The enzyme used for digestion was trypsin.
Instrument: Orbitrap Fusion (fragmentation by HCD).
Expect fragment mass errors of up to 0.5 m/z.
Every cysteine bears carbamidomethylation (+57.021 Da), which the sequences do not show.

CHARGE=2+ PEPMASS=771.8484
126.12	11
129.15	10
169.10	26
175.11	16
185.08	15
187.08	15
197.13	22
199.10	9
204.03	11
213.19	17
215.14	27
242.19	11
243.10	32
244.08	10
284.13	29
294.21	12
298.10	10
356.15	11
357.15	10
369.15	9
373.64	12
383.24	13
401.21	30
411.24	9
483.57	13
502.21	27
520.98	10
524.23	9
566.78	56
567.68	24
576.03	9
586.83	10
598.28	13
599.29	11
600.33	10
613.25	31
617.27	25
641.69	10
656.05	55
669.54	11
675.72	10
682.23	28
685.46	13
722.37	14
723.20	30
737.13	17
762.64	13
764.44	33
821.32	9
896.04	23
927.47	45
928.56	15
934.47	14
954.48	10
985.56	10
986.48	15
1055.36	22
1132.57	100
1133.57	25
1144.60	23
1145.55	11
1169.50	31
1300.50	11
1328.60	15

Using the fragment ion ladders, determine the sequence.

Neutral mass 1541.682 Da (precursor m/z 771.8484, 2+).

y-ion ladder, read starting at the C-terminus, from H2O plus a proton (19.018):
y1 175.11: +156.09 = R
y3 401.21: +226.10 = a gap that may be E + P, or L/I + L/I (this step gives no order)
y4 502.21: +101.00 = T
y5 617.27: +115.06 = D
y6 764.44: +147.17 = F
y7 927.47: +163.03 = Y
y8 1055.36: +127.89 = K/Q
y9 1169.50: +114.14 = N
y10 1300.50: +131.00 = M
Interval from the last y ion to the full peptide (MH+): 242.19 = a gap that may be E + L/I, or K/Q + N (this step gives no order)

Partial sequence: <242.19>MN(K/Q)YFDT<226.10>R.

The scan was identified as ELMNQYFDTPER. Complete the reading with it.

242.19: EL, 242.127 by calculation
226.10: PE, 226.095 by calculation
Peptide mass: 1541.682 Da (calculated).

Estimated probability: 0.99
Fragment ions: 927.47 y7 | 764.44 y6 | 243.10 b2 | 1169.50 y9 | 401.21 y3 | 502.21 y4 | 215.14 a2 | 617.27 y5 | 1055.36 y8 | 175.11 y1 | 928.56 y7 13C | 383.24 y3-18 | 598.28 b5-18 | 356.15 b3-18 | 1300.50 y10